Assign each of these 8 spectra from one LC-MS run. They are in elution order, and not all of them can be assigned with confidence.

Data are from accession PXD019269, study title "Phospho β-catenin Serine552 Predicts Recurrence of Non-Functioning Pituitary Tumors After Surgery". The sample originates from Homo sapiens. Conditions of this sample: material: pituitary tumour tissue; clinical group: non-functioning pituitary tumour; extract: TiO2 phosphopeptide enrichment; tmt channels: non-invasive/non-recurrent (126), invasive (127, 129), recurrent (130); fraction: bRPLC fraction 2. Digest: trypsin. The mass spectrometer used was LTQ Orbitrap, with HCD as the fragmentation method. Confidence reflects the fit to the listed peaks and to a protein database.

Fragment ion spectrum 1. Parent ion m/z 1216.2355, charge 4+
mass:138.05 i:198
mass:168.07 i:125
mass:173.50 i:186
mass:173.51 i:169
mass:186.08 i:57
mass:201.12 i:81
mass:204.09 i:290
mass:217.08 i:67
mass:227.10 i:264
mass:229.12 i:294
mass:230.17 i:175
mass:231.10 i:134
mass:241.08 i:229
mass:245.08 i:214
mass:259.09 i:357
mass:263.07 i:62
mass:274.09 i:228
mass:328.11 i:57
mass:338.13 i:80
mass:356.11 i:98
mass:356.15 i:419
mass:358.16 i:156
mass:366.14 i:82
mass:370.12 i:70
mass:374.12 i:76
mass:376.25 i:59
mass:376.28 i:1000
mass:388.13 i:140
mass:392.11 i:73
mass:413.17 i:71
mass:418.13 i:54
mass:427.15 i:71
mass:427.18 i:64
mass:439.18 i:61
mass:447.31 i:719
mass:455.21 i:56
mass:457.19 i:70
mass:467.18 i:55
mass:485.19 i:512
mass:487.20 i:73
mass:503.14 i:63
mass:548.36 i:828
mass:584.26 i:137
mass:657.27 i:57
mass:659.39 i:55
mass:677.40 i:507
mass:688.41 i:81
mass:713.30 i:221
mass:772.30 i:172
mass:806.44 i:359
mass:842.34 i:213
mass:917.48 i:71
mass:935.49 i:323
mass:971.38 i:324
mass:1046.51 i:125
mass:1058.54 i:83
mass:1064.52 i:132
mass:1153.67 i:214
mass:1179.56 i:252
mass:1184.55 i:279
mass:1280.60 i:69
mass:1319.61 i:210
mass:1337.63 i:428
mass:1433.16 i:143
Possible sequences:
#1 VEEEPEEEPEETAEDTTEDTEQDEDEEM[+15.9949]DVGTDEEEETAK[+229.1629] (favoured)
#2 VEEEPEEEP[+15.9949]EETAEDTTEDTEQDEDEEMDVGTDEEEETAK[+229.1629] (outside chance)
Same sequence; the site is what is uncertain.
Labelled peaks for the first candidate:
376.28: y1
548.36: y3
447.31: y2
485.19: int. EEEP
677.40: y4
1337.63: y10
356.15: int. EEP
806.44: y5
259.09: int. EE
971.38: b8
935.49: y6
229.12: b2
227.10: int. EP
1179.56: y8
241.08: int. EE-H2O
713.30: b6
245.08: int. ED
842.34: b7
1319.61: y10-H2O
230.17: tag ion
358.16: b3
388.13: int. EEE
584.26: b5
231.10: int. ET
1064.52: y7
1046.51: y7-H2O
356.11: int. EDE-H2O
201.12: a2
338.13: int. EEP-H2O
374.12: int. EDE
487.20: b4
392.11: int. EM[+15.9949]D
917.48: y6-H2O
457.19: int. PEET
370.12: int. EEE-H2O
1280.60: y9
217.08: int. DT
263.07: int. M[+15.9949]D
657.27: int. PEETAE
659.39: y4-H2O

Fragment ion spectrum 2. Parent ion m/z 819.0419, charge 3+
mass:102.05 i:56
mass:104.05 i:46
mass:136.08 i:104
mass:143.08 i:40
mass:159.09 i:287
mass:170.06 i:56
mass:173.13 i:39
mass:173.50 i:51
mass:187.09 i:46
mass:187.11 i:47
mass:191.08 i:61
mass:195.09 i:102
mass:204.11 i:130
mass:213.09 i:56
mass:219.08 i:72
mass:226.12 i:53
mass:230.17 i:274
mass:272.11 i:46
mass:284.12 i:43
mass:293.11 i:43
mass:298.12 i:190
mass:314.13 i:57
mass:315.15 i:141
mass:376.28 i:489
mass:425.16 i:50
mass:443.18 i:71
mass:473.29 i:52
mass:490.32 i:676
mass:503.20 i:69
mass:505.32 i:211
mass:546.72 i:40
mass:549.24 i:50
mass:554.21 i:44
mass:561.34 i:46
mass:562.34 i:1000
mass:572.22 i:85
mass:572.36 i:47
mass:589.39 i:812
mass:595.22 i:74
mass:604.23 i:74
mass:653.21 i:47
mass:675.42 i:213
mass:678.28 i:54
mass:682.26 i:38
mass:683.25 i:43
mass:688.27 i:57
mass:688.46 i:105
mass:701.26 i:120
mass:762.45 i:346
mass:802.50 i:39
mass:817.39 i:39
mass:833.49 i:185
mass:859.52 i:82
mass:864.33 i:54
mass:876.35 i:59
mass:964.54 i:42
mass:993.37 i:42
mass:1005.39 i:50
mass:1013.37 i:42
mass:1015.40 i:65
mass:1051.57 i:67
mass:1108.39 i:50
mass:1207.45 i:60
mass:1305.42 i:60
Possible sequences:
#1 WQPDTEEEYEDSSGNVVNK[+229.1629] (probable)
Error: +0.5 ppm | Matched intensity: 48%
Labelled peaks:
589.39: y3
490.32: y2
376.28: y1
159.09: Imm-W
230.17: tag ion
298.12: b2-NH3
315.15: b2
701.26: int. PDTEEE
688.46: y4
136.08: Imm-Y
572.22: int. PDTEE
859.52: y6
443.18: int. PDTE
1015.40: b8
314.13: int. PDT
102.05: Imm-E
473.29: y2-NH3
572.36: y3-NH3
802.50: y5

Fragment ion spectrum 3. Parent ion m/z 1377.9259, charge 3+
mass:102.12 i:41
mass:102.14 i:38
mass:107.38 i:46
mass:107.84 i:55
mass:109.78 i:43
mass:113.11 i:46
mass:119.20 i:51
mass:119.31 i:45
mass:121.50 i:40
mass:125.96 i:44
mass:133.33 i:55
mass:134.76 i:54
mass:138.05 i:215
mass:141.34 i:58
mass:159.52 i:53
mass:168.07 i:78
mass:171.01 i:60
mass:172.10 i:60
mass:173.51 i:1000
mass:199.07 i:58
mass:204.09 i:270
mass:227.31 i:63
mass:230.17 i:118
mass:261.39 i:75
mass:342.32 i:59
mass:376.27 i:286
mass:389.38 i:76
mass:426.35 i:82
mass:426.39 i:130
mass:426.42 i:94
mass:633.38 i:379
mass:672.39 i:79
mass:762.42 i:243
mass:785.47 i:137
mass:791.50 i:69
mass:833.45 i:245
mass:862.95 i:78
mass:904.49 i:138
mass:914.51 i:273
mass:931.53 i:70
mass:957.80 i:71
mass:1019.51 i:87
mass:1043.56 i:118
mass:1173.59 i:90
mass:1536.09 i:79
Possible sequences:
#1 [+229.1629]-QGGLSLEEEEEEDANSESEGSSSEEEDDAAEQEK[+229.1629] at M+1 (favoured)
#2 [+229.1629]-QGGLSLEEEEEEDAN[+0.9840]SESEGSSSEEEDDAAEQEK[+229.1629] (outside chance)
A deamidated peptide is hard to tell from a heavier isotope of the unmodified one.
Labelled peaks for the first candidate:
633.38: y3
376.27: y1
914.51: b7
833.45: y5
762.42: y4
904.49: y6
785.47: b6
1043.56: b8
230.17: tag ion
1019.51: y7
672.39: b5
1536.09: y26-NH3^2

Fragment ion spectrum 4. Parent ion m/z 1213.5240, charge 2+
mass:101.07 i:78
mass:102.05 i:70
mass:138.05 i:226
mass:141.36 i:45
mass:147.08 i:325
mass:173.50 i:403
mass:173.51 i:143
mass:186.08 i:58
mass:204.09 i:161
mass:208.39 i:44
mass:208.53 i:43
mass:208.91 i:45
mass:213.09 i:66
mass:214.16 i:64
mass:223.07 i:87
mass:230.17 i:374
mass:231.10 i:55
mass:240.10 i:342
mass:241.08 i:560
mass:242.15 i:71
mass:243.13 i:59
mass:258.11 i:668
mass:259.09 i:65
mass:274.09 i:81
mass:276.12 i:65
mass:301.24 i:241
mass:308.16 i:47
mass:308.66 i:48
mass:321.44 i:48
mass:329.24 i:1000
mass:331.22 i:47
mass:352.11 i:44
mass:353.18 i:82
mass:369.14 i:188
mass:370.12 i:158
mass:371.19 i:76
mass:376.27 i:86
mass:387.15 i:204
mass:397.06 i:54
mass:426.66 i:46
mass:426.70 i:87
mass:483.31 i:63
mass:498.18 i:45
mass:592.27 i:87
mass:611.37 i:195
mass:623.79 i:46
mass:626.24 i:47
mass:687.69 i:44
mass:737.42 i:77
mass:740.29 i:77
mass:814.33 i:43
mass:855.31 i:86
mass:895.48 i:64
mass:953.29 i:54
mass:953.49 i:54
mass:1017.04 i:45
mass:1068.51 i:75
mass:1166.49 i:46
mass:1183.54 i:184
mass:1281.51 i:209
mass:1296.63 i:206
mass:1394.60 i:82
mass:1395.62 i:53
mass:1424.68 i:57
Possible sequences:
#1 [+229.1629]-VPGQGS[+79.9663]SEDDLQEEEQIEQ (uncertain)
#2 [+229.1629]-VPGQGSS[+79.9663]EDDLQEEEQIEQ (uncertain)
Same sequence; the site is what is uncertain.
Labelled peaks for the first candidate:
329.24: b1
258.11: y2-H2O
230.17: tag ion
147.08: y1
301.24: a1
1281.51: b10
1296.63: b11-H3PO4
387.15: int. QEE
611.37: b4
369.14: int. QEE-H2O
1183.54: b10-H3PO4
1394.60: b11
101.07: Imm-Q
737.42: b6-H3PO4
371.19: y3-H2O
1068.51: b9-H3PO4
242.15: int. LQ
102.05: Imm-E
276.12: y2
259.09: y2-NH3
214.16: int. LQ-CO
483.31: b3
243.13: int. IE
1424.68: b12-H3PO4
953.49: b8-H3PO4
1166.49: b9

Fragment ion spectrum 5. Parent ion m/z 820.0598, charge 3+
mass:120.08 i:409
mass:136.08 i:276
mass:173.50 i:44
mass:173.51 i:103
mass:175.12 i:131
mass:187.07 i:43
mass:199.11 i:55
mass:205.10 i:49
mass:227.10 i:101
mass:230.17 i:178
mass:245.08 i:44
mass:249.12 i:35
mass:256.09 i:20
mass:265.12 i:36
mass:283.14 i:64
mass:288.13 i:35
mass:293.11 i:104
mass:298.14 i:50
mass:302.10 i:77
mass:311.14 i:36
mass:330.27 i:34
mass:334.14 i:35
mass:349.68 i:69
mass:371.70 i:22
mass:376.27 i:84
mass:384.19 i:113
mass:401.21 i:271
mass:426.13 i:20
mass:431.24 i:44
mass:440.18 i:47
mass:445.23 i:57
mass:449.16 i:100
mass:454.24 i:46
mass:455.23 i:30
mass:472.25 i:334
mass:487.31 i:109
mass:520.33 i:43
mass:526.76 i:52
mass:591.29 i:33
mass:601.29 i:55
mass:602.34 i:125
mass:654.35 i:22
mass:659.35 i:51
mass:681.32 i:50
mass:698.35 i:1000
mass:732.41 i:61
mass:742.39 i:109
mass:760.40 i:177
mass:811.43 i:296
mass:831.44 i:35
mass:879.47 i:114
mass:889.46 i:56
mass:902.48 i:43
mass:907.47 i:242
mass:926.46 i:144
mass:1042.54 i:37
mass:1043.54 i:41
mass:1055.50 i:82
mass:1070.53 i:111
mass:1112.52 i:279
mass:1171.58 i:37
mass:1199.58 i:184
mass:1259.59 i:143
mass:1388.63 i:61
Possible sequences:
#1 K[+229.1629]EDGTFYEFGEDIPEAPER (secure)
Error: +1.5 ppm | Matched intensity: 93%
Labelled peaks:
698.35: y6
120.08: Imm-F
472.25: y4
811.43: y7
1112.52: y10
136.08: Imm-Y
401.21: y3
907.47: b6
1199.58: b8
230.17: tag ion
760.40: b5
926.46: y8
1259.59: y11
175.12: y1
602.34: b3
879.47: a6
384.19: y3-NH3
1070.53: b7
742.39: b5-H2O
487.31: b2
293.11: int. YE
227.10: int. PE
449.16: int. FGED
1055.50: y9
302.10: int. EDG
349.68: y6^2
283.14: int. FY-CO
732.41: a5
1388.63: y12
445.23: b6-H2O^2
889.46: b6-H2O
601.29: y5
199.11: int. PE-CO
526.76: b7-H2O^2
659.35: b4
681.32: y6-NH3
298.14: int. PEA
205.10: int. FG
440.18: int. FYE
454.24: b6^2
245.08: int. ED
187.07: int. GE
1043.54: a7 M+1
1042.54: a7
1171.58: a8
265.12: int. YE-CO
311.14: int. FY
334.14: int. EFG
249.12: int. TF
330.27: a1
591.29: b8-H2O^2
455.23: y4-NH3
371.70: b5-H2O^2

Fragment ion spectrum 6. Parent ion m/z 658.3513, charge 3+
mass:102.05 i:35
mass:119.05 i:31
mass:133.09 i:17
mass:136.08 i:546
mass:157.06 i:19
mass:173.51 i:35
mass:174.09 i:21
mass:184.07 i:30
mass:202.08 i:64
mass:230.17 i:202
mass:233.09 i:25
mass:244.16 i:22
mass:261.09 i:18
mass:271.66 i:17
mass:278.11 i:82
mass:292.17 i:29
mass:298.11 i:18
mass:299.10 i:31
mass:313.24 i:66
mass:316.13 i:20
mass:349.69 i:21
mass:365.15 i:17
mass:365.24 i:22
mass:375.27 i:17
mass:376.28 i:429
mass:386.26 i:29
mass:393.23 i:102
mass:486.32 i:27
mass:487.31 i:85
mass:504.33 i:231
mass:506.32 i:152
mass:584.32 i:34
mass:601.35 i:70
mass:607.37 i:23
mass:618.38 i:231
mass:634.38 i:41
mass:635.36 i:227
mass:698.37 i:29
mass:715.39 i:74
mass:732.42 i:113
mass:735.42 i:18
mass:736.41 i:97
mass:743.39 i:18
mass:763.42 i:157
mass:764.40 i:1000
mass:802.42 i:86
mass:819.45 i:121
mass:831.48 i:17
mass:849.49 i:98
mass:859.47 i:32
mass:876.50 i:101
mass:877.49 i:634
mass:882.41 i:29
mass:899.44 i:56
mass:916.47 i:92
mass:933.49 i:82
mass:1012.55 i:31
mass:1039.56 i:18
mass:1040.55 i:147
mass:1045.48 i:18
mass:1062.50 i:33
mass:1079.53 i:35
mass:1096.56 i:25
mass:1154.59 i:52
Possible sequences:
#1 [+229.1629]-YLQ[+0.9840]EIYNSNNQK[+229.1629] (secure)
Error: +0.7 ppm | Matched intensity: 85%
Labelled peaks:
764.40: b4
877.49: b5
136.08: Imm-Y
376.28: y1
504.33: y2
618.38: y3
635.36: b3
230.17: tag ion
506.32: b2
1040.55: b6
819.45: y5
732.42: y4
393.23: b1
849.49: a5
736.41: a4
916.47: y6-NH3
802.42: y5-NH3
487.31: y2-NH3
278.11: int. YN
933.49: y6
715.39: y4-NH3
601.35: y3-NH3
202.08: int. NS
1154.59: b7
1079.53: y7-NH3
102.05: Imm-E
859.47: b5-H2O
1012.55: a6
184.07: int. NS-H2O
486.32: y2-H2O
1096.56: y7
607.37: a3
365.24: a1
244.16: y2-NH3^2
174.09: int. NS-CO
316.13: int. NSN
298.11: int. NSN-H2O
365.15: int. YNS

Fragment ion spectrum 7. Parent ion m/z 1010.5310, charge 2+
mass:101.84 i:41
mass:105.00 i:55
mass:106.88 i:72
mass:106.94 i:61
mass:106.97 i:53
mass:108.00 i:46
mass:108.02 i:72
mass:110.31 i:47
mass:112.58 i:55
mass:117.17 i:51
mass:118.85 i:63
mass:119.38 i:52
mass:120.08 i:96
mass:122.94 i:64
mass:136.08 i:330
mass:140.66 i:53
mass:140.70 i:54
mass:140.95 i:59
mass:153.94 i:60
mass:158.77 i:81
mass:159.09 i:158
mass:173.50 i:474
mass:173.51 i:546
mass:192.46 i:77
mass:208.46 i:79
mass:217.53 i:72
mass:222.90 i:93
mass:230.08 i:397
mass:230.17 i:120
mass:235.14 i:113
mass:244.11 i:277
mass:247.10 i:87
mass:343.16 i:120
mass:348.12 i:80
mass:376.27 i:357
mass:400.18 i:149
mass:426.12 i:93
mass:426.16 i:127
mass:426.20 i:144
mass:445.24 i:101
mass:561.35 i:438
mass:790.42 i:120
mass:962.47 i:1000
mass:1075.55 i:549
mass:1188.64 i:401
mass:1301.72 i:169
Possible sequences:
#1 NDLGVGYLLIGDNDNAK[+229.1629] (secure)
Error: -0.1 ppm | Matched intensity: 53%
Labelled peaks:
962.47: y7
1075.55: y8
561.35: y3
1188.64: y9
230.08: b2
376.27: y1
136.08: Imm-Y
1301.72: y10
400.18: b4
230.17: tag ion
343.16: b3
790.42: y5

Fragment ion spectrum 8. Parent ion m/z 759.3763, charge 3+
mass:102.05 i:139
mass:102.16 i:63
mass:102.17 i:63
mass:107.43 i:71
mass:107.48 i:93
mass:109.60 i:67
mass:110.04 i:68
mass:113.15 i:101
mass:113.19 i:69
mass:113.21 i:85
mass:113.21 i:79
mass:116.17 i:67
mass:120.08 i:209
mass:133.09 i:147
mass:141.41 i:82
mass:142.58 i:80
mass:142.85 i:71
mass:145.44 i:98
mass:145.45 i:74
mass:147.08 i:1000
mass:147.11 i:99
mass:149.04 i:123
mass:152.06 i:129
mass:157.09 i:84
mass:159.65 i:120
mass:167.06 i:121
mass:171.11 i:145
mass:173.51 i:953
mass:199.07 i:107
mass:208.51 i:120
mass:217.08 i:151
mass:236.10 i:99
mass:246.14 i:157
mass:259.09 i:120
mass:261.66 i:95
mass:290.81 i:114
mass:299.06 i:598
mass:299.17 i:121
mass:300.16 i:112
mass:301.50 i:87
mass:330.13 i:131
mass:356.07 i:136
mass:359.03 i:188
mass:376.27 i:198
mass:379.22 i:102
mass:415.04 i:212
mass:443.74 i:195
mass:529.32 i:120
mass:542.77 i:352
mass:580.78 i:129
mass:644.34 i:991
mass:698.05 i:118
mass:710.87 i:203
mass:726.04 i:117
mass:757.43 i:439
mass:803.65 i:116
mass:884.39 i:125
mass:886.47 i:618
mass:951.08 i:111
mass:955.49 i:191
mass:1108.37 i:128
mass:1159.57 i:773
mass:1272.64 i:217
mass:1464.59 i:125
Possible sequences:
#1 [+229.1629]-VAEDLESEGLMAEEVQAVQ (probable)
Error: -1.0 ppm | Matched intensity: 40%
Labelled peaks:
147.08: y1
644.34: b4
1159.57: b9
886.47: b6
757.43: b5
1272.64: b10
955.49: b7-H2O
246.14: y2
102.05: Imm-E
330.13: int. AEE
299.17: y3-H2O
529.32: b3
300.16: y3-NH3